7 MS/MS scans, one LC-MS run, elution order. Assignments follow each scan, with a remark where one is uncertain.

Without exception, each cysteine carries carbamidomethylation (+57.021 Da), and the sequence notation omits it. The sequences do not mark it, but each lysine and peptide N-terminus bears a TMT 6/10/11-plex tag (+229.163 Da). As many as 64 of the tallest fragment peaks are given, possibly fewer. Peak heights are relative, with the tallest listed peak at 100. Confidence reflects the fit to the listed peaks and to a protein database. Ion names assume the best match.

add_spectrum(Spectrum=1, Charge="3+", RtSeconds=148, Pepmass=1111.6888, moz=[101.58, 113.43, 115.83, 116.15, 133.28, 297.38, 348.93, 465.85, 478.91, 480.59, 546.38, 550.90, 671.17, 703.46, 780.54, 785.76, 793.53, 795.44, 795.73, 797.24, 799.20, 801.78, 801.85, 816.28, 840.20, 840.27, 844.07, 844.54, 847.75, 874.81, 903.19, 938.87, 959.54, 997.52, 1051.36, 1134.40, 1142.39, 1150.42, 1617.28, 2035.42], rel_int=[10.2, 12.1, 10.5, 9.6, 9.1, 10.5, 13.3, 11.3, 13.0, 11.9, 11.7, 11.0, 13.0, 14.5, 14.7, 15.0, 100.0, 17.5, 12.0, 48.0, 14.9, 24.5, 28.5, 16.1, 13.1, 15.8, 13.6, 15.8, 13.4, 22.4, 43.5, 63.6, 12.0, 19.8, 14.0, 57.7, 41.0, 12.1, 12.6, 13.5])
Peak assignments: nothing assigned
Candidates: unknown

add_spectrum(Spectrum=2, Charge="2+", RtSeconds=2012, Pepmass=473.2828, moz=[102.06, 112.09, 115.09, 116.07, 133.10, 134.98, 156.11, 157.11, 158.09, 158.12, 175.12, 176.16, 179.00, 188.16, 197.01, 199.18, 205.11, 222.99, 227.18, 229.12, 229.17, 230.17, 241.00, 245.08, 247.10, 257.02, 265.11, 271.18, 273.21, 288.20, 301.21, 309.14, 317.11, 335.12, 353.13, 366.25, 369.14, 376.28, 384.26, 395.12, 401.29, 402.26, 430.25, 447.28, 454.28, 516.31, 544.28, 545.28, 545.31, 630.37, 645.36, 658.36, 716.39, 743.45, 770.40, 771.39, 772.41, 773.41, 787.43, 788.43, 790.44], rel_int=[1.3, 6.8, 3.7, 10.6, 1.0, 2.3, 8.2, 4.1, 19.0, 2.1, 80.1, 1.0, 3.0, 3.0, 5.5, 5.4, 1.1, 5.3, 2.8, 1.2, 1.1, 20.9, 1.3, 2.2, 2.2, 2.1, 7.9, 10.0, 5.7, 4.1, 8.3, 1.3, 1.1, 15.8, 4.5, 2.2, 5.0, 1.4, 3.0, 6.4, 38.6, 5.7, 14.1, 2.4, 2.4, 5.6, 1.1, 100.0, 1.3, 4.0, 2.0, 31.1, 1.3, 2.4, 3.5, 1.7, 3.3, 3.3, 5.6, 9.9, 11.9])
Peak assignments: nothing assigned
Candidates: no confident match

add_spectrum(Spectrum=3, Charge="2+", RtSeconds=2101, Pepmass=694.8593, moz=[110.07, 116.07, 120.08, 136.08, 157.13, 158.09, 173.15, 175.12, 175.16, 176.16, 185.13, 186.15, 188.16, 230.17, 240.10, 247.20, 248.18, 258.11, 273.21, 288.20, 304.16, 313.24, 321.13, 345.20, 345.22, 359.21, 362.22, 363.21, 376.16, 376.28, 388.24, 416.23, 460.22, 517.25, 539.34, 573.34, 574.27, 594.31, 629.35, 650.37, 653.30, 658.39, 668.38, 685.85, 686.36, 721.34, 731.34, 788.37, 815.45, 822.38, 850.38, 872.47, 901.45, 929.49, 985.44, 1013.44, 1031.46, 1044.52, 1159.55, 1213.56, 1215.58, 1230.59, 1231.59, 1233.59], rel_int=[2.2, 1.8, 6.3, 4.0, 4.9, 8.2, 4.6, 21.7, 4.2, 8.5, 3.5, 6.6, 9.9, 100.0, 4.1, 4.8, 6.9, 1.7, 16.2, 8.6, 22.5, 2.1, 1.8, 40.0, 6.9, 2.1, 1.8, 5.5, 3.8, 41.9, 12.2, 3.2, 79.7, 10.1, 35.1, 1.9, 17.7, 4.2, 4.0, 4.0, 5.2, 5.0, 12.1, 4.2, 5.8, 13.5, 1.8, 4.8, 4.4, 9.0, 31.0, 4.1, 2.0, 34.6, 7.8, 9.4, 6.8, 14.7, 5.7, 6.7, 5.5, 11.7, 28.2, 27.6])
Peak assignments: y1 +K = 376.28; y2 +Y = 539.34; y3 +E = 668.38; y4 +F = 815.45; y5 +G = 872.47; y6 +G = 929.49; y7 +D = 1044.52; b1 +D = 345.20; b2 +D = 460.22; b3 +G = 517.25; b4 +G = 574.27; b5 +F = 721.34; b6 +E = 850.38; b7 +Y = 1013.44; y3-H2O = 650.37; a6 = 822.38; a7 = 985.44; precursor-H2O^2 = 685.85; immonium F = 120.08; immonium Y = 136.08; cleaved tag = 230.17; precursor-H2O^2+i = 686.36
Candidates:
- DDGGFEYK, 0.99
Explained intensity: 62%
Taxon: Mus musculus
Order not shown by the fragments: none

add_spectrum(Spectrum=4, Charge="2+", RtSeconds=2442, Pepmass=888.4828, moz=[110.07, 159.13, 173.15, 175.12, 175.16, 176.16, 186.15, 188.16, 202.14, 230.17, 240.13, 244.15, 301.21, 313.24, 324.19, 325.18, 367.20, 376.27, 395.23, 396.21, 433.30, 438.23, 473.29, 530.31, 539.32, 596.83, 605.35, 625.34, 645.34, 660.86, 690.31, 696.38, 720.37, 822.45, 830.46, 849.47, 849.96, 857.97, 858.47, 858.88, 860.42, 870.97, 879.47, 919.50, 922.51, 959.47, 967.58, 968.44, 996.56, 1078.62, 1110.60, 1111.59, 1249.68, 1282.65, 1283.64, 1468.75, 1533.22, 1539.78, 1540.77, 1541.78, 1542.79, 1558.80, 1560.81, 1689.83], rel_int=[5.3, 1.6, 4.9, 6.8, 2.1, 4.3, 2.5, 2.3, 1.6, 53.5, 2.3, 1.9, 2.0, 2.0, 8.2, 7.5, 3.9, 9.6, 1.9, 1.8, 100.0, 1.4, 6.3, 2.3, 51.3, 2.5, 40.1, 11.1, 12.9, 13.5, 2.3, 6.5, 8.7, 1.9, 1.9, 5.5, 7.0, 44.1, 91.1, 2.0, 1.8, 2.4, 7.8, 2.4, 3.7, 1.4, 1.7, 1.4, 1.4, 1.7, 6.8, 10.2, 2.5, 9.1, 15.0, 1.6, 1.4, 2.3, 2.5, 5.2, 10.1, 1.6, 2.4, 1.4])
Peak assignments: nothing assigned
Candidates: no confident match

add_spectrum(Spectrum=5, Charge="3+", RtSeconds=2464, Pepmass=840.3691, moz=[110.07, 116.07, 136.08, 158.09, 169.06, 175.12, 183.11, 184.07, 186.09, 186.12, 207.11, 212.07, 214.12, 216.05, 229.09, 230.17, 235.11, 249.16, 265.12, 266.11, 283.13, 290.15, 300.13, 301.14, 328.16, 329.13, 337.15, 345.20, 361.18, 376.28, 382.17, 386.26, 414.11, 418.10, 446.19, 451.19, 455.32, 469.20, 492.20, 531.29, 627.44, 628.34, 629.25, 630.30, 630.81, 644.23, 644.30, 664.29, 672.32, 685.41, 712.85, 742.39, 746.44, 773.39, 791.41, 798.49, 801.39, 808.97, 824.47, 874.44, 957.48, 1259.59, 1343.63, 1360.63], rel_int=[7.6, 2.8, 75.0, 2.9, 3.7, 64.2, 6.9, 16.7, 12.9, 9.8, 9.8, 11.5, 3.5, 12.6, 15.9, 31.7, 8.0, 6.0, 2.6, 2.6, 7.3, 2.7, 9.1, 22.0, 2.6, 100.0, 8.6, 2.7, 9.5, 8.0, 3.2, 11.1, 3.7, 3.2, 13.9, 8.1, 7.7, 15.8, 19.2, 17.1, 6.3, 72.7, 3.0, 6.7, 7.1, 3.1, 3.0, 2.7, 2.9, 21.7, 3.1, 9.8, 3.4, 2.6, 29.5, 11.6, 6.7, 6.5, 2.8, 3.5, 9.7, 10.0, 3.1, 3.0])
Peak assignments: nothing assigned
Candidates: no confident match

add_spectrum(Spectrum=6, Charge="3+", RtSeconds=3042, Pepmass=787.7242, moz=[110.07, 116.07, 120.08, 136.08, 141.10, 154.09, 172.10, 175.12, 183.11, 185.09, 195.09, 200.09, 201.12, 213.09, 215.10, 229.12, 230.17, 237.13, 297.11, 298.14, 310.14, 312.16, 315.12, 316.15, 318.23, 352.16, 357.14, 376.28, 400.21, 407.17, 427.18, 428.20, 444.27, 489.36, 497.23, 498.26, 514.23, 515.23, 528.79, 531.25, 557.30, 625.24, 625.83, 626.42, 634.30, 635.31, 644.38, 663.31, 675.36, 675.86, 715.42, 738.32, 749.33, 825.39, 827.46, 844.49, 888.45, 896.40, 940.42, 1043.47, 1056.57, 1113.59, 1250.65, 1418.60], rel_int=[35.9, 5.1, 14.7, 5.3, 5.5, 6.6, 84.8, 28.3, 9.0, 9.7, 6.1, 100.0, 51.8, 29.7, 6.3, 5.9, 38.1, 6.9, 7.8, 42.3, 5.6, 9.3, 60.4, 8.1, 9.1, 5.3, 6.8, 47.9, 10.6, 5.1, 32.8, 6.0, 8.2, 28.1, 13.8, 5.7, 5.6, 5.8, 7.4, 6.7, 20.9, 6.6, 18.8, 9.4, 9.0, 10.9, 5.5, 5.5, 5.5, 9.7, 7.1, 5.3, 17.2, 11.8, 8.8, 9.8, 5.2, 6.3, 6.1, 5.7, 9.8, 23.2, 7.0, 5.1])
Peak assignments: nothing assigned
Candidates: not identified

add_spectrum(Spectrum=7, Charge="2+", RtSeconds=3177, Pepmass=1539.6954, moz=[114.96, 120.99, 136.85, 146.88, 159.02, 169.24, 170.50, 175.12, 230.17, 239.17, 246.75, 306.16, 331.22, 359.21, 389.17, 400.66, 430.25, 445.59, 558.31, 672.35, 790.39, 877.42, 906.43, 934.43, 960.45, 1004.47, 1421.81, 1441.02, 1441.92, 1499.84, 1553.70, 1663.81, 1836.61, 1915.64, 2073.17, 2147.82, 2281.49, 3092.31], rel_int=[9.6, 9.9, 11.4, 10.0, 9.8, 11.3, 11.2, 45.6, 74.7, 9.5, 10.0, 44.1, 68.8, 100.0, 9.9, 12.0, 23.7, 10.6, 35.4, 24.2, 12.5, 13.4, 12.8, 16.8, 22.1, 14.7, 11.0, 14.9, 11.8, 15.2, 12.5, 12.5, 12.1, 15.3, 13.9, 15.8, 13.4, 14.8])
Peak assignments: y1 +R = 175.12; y2 +M = 306.16; y6 = 790.39; y7 +S = 877.42; b1 +E = 359.21; b2 +A = 430.25; b3 +Q = 558.31; b4 +N = 672.35; b7 +TCA = 1004.47; a1 = 331.22; cleaved tag = 230.17
Candidates:
- EAQNTCAM[Oxidation]LTTFNEVDMSNIQEMR, 0.65
- EAQNTCAMLTTFNEVDM[Oxidation]SNIQEMR, 0.20
Localization is not certain.
Taxon: Mus musculus

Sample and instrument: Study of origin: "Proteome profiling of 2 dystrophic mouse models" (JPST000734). The sample originates from Mus musculus. The sample: strain: C57BL/6 background; material: tibialis anterior muscle; health: mixed: healthy and Duchenne muscular dystrophy models; time: 80 weeks of age; multiplexed genotypes: wild type, mdx, mdx52 (3 mice each); fraction: IEF fraction 12. Protease: trypsin. MS2 spectra: HCD, acquired on Q Exactive.